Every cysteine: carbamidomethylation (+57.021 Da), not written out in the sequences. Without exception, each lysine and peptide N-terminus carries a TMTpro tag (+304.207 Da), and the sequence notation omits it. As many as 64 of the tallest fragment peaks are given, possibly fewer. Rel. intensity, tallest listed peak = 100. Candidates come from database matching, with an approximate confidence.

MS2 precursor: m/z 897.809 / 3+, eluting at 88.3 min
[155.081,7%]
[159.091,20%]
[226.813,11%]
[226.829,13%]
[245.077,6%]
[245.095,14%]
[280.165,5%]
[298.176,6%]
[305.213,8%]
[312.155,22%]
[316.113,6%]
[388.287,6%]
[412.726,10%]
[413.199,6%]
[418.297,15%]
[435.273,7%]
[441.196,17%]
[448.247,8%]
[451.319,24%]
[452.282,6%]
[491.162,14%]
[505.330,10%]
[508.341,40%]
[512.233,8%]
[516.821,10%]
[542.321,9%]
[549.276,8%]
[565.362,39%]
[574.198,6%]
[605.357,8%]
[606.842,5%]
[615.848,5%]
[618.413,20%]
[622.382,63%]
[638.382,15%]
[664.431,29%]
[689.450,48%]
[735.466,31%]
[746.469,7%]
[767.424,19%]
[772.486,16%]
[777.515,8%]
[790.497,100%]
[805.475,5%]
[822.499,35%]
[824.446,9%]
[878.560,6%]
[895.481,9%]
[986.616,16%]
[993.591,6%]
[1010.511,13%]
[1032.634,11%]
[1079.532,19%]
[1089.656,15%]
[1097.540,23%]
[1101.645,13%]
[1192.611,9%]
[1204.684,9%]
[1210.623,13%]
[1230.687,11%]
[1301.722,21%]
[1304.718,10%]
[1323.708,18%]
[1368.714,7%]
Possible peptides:
1. FSVEGADSILPMM(+15.99)DTLVNK (confidence 60%)
2. FSVEGADSILPM(+15.99)MDTLVNK (confidence 40%)
Protein: oxoglutarate dehydrogenase (succinyl-transferring) (sucA, Q6MJP2) | Location: 187-205 | Taxon: Bdellovibrio bacteriovorus | Observed mass: 2690.405 Da
Peak labels (best match):
[155.081,7%] "?"
[159.091,20%] "?"
[226.813,11%] "?"
[226.829,13%] "?"
[245.077,6%] "?"
[245.095,14%] "?"
[280.165,5%] "?"
[298.176,6%] "?"
[305.213,8%] "tag ion"
[312.155,22%] "?"
[316.113,6%] "?"
[388.287,6%] "?"
[412.726,10%] "?"
[413.199,6%] "?"
[418.297,15%] "?"
[435.273,7%] "?"
[441.196,17%] "?"
[448.247,8%] "?"
[451.319,24%] "y1"
[452.282,6%] "b1"
[491.162,14%] "int PMM(+15.99)D"
[505.330,10%] "?"
[508.341,40%] "?"
[512.233,8%] "?"
[516.821,10%] "?"
[542.321,9%] "?"
[549.276,8%] "?"
[565.362,39%] "y2"
[574.198,6%] "?"
[605.357,8%] "?"
[606.842,5%] "?"
[615.848,5%] "?"
[618.413,20%] "?"
[622.382,63%] "?"
[638.382,15%] "b3"
[664.431,29%] "y3"
[689.450,48%] "?"
[735.466,31%] "?"
[746.469,7%] "?"
[767.424,19%] "b4"
[772.486,16%] "?"
[777.515,8%] "y4"
[790.497,100%] "?"
[805.475,5%] "?"
[822.499,35%] "?"
[824.446,9%] "b5"
[878.560,6%] "y5"
[895.481,9%] "b6"
[986.616,16%] "?"
[993.591,6%] "y6"
[1010.511,13%] "b7"
[1032.634,11%] "?"
[1079.532,19%] "b8-H2O"
[1089.656,15%] "?"
[1097.540,23%] "b8"
[1101.645,13%] "?"
[1192.611,9%] "b9-H2O"
[1204.684,9%] "?"
[1210.623,13%] "b9"
[1230.687,11%] "?"
[1301.722,21%] "?"
[1304.718,10%] "y9-CH4SO"
[1323.708,18%] "b10"
[1368.714,7%] "y9"
Probable second peptide in the scan: LSLATPVDEAWDGPLSLNGK [z=3] - 505.330 (b2); 508.341 (y2); 618.413 (b3); 622.382 (y3); 689.450 (b4); 735.466 (y4); 790.497 (b5); 822.499 (y5); 986.616 (b7); 1032.634 (y7); 1089.656 (y8); 1101.645 (b8); 1204.684 (y9); 1230.687 (b9); 1301.722 (b10)

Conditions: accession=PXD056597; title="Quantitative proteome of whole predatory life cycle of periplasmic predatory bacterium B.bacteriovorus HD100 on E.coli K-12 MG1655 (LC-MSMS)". The sample was taken from Bdellovibrio bacteriovorus HD100. Sample conditions: strain: HD100 and K-12 MG1655; material: cell pellet; genotype: wild type; medium: Ca/HEPES buffer. The digestion used trypsin. Measured on Orbitrap Fusion Lumos.